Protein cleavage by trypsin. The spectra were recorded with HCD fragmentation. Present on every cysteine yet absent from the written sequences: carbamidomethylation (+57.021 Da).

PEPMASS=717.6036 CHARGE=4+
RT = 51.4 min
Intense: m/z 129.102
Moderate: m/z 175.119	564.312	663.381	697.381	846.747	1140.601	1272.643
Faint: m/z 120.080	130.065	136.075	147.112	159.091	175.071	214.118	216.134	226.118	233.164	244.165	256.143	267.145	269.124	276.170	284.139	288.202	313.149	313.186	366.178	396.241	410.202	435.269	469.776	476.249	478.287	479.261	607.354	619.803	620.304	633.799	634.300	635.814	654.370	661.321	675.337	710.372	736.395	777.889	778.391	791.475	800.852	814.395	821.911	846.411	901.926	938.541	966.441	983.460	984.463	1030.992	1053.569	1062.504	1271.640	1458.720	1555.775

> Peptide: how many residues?
24 residues long.

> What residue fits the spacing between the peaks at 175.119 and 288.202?
It works out to 113.083, which fits leucine or isoleucine (L/I) (residue mass 113.084).

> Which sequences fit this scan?
- DSKPPGNLKECSPWMSDFKVEFLR (almost certain, 99%)

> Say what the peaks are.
{"y1 +R": 175.119, "y2 +L": 288.202, "y3 +F": 435.269, "y4 +E": 564.312, "y5 +V": 663.381, "y6 +K": 791.475, "y6++": 396.241, "y7 +F": 938.541, "y7++": 469.776, "y8 +D": 1053.569, "y9 +S": 1140.601, "y10 +M": 1271.640, "y12++ +PW": 777.889, "y21+++": 846.411, "b3-H2O": 313.149, "b4-H2O": 410.202, "a2": 175.071, "internal PGN": 269.124, "internal SKP": 313.186, "internal PPGN": 366.178, "internal PPGNL": 479.261, "internal PPGNLK": 607.354, "imm F": 120.080, "imm W": 159.091, "y21+++ isotope": 846.747, "y10 isotope": 1272.643}